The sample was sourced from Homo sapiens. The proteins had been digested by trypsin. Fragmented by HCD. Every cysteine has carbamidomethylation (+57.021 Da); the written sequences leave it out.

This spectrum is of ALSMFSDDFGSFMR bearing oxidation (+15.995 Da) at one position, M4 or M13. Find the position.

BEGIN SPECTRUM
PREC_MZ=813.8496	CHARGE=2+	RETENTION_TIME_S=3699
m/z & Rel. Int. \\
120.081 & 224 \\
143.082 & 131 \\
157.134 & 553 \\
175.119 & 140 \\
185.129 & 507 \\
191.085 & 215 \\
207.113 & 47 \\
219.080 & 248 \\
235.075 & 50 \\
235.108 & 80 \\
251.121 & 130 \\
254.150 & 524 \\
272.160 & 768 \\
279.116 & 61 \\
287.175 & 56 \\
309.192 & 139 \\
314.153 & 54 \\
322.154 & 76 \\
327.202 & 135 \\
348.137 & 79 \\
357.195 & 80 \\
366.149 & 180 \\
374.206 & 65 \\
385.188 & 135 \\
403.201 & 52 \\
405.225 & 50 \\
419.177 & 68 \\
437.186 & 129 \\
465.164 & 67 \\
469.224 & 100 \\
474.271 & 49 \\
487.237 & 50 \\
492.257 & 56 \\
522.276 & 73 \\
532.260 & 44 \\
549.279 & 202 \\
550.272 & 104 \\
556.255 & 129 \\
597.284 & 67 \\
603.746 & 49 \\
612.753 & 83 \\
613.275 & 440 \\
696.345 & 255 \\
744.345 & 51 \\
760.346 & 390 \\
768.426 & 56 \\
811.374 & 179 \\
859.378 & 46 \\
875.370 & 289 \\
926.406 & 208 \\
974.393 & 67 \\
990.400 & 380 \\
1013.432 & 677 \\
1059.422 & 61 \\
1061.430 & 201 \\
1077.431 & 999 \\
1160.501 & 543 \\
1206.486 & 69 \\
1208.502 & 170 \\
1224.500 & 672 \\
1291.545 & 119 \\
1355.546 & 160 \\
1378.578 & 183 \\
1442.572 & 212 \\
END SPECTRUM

A modification at M13 accounts for y5 at 613.275, y9 at 1077.431 and y10 at 1224.500, whereas one at M4 does not. The modification is on M13: ALSMFSDDFGSFM[Oxidation]R.

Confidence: 99%
Matched peaks: {"120.081": "imm F", "157.134": "a2", "175.119": "y1", "185.129": "b2", "191.085": "SM-28 internal", "207.113": "FS-28 internal", "219.080": "SM internal", "235.108": "FS internal", "251.121": "MF-28 internal", "254.150": "b3-18", "272.160": "b3", "279.116": "MF internal", "322.154": "y2", "348.137": "SMF-18 internal", "366.149": "SMF internal", "385.188": "b4-18", "403.201": "b4", "405.225": "y3-64", "465.164": "FSDD internal", "469.224": "y3", "492.257": "y4-64", "522.276": "a5", "532.260": "b5-18", "549.279": "y5-64", "550.272": "b5", "556.255": "y4", "603.746": "y10-18^2", "612.753": "y10^2", "613.275": "y5", "696.345": "y6-64", "760.346": "y6", "811.374": "y7-64", "875.370": "y7", "926.406": "y8-64", "990.400": "y8", "1013.432": "y9-64", "1059.422": "y9-18", "1077.431": "y9", "1160.501": "y10-64", "1206.486": "y10-18", "1224.500": "y10", "1291.545": "y11-64", "1355.546": "y11", "1378.578": "y12-64", "1442.572": "y12"}